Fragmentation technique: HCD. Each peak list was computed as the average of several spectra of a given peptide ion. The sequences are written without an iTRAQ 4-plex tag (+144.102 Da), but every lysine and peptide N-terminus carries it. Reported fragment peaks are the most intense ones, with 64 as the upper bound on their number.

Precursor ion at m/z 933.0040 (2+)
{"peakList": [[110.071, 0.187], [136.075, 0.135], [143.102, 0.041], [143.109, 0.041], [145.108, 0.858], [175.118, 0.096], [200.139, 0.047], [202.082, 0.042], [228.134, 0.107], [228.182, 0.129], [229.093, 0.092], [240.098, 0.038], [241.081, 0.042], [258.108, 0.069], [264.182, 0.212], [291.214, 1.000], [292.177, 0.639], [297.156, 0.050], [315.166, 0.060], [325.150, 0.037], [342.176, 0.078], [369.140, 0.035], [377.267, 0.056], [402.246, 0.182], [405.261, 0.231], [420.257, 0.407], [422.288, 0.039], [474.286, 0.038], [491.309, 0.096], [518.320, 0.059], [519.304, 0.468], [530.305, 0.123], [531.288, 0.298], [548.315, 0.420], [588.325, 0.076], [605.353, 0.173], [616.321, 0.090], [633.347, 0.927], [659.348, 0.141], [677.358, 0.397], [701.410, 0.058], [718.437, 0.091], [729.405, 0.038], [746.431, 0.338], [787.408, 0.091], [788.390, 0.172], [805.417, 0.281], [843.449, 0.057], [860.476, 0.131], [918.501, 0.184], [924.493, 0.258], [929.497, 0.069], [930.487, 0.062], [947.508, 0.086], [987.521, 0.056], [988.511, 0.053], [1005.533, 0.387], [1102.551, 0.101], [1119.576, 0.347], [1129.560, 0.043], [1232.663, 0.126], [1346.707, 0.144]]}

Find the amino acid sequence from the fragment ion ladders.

The precursor is at m/z 933.0040, its charge is 2+, and its neutral mass is 1863.993 Da.

y ions in order from the C-terminus, measured from water plus a proton (19.018):
y1 291.214: +272.196 = K(+144.10)
y2 420.257: +129.043 = E
y3 548.315: +128.058 = Q
y4 677.358: +129.043 = E
y5 805.417: +128.059 = Q
y6 918.501: +113.084 = L/I
y7 1005.533: +87.032 = S
y8 1119.576: +114.043 = N
y9 1232.663: +113.087 = L/I
y10 1346.707: +114.044 = N
Intact peptide (MH+) less the final y ion: 518.29 = a stretch of undetermined residues

b ladder as read from the N-terminus, with a proton (1.007) as the base:
b1 292.177: +291.170 = F with the terminal +144.10
b2 405.261: +113.084 = L/I
b3 519.304: +114.043 = N
b4 633.347: +114.043 = N
b5 746.431: +113.084 = L/I
b6 860.476: +114.045 = N
b7 947.508: +87.032 = S

It matches FLNNINSLQEQEK, which is 1863.993 Da by calculation. Caveat: nothing in these steps tells L from I.

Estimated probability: 99%
Annotated peaks: 145.108 = whole tag, 200.139 = int(LN-CO), 202.082 = int(NS), 228.134 = int(LN), 229.093 = int(NN), 240.098 = int(QE-H2O), 258.108 = int(QE), 264.182 = a1, 291.214 = y1, 292.177 = b1, 297.156 = int(INS-H2O), 315.166 = int(INS), 342.176 = int(LNN), 377.267 = a2, 402.246 = y2-H2O, 405.261 = b2, 420.257 = y2, 491.309 = a3, 519.304 = b3, 530.305 = y3-H2O, 531.288 = y3-NH3, 548.315 = y3, 605.353 = a4, 616.321 = b4-NH3, 633.347 = b4, 659.348 = y4-H2O, 677.358 = y4, 718.437 = a5, 729.405 = b5-NH3, 746.431 = b5, 788.390 = y5-NH3, 805.417 = y5, 843.449 = b6-NH3, 860.476 = b6, 918.501 = y6, 924.493 = precursor-NH3++, 929.497 = b7-H2O, 930.487 = b7-NH3, 947.508 = b7, 987.521 = y7-H2O, 988.511 = y7-NH3, 1005.533 = y7, 1102.551 = y8-NH3, 1119.576 = y8, 1232.663 = y9, 1346.707 = y10